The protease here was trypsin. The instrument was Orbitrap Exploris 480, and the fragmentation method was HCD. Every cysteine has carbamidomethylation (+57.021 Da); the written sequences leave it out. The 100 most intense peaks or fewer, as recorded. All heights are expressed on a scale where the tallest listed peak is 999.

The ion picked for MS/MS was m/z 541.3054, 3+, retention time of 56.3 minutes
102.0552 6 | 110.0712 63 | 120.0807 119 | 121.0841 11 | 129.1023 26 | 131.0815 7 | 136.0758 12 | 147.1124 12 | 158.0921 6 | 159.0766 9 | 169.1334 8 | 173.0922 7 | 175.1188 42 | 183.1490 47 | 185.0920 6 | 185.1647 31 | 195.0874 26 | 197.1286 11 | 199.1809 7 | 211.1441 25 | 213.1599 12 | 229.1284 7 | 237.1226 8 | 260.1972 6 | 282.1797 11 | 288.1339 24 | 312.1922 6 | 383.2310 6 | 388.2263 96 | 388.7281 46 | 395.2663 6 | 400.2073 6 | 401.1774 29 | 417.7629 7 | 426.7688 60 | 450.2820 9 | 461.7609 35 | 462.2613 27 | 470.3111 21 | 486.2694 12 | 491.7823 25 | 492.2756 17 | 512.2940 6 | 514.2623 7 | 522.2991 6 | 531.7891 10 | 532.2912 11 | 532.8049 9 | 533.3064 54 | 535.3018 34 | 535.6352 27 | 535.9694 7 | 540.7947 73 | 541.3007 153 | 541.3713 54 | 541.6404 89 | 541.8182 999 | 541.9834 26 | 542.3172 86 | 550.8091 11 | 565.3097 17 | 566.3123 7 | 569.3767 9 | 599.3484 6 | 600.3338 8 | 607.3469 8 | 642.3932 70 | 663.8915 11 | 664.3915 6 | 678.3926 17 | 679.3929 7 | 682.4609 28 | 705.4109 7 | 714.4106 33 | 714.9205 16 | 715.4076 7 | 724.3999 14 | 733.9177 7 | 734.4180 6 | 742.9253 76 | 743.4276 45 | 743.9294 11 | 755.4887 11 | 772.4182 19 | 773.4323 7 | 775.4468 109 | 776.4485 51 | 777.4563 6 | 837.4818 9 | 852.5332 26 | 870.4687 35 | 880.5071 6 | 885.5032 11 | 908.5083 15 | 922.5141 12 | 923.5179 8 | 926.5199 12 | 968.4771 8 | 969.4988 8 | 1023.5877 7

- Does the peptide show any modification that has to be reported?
  None.

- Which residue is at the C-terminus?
  Arginine [R].

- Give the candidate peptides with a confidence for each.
  HGTIIPITRDELTR
Probability correct: 99%
Other possibilities: none close

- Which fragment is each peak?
  y1 175.12 | y9 2+ 550.81 | y10 2+ 607.35 | y11 2+ 663.89 | y12 2+ 714.41 | y13 2+ 742.93 | b2 195.09 | b5 522.30 | b13 2+ 724.40 | y1-NH3 158.09 | y12-H2O 2+ 705.41 | y13-H2O 2+ 733.92 | prec-H2O 3+ 535.30 | int. PIT 312.19 | int. RDE 401.18 | int. ITRD 486.27 | int. RDEL 514.26 | imm. E 102.06 | imm. H 110.07 | prec-H2O 3+ 13C 535.64 | prec-H2O 3+ 13C2 535.97 | y11 2+ 13C 664.39 | y13-H2O 2+ 13C 734.42 | y13 2+ 13C 743.43 | y13 2+ 13C2 743.93
Another precursor seems to contribute: ETPITAPVVR, charge 2, m/z 541.81; its peaks: y4 470.31 | y6 642.39 | y8 852.53 | b9 908.51